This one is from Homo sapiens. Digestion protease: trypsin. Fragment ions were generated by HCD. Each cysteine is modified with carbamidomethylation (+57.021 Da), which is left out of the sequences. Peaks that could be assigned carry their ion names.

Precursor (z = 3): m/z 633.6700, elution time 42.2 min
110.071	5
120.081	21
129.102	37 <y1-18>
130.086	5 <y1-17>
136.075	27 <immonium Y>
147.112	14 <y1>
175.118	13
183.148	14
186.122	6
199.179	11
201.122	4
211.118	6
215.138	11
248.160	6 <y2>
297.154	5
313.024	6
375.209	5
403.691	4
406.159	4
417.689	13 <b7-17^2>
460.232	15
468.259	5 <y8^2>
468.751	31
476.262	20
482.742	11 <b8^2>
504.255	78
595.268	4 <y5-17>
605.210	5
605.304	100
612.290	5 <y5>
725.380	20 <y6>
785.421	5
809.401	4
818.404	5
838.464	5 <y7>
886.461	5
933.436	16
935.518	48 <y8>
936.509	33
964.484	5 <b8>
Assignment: KSDSRNYLPILNSYTK (confidence 90%)
Elemental formula: C84H135N23O27
Precursor mass error: -0.8 ppm
From protein: CLOCK-interacting pacemaker (CIPC, Q9C0C6)
Location: 147-162
Taxon: Homo sapiens
Stretches of unproven order: K1-L8, N12-Y14